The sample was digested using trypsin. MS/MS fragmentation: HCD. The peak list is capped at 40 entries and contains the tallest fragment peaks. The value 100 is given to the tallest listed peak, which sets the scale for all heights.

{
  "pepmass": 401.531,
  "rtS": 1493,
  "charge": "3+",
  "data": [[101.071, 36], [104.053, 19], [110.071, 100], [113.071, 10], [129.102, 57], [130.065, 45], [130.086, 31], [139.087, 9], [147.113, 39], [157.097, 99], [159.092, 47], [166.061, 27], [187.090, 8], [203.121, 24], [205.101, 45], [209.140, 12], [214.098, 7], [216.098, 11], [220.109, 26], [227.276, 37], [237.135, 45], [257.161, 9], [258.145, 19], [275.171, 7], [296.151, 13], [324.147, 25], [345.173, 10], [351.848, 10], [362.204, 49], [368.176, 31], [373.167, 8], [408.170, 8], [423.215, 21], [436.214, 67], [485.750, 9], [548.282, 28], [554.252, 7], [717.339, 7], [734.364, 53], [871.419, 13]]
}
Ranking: {"TMVHWWSQK": "almost certain"}
Mods: none
Formula: C56H79N15O13S
Cleavages seen: 7 of 8
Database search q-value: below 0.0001
Precursor neutral mass: 1201.571 Da
Labelled peaks:
101.071 → imm. Q
104.053 → imm. M
110.071 → imm. H
129.102 → y1-H2O
130.086 → y1-NH3
147.113 → y1
159.092 → imm. W
205.101 → a2
209.140 → int. VH-CO
216.098 → int. SQ
237.135 → int. VH
257.161 → y2-H2O
258.145 → y2-NH3
275.171 → y2
296.151 → int. HW-CO
324.147 → int. HW
345.173 → y3-NH3
362.204 → y3
368.176 → int. MVH
373.167 → int. WW
423.215 → int. VHW
436.214 → y6++
485.750 → y7++
548.282 → y4
554.252 → int. MVHW
717.339 → y5-NH3
734.364 → y5
871.419 → y6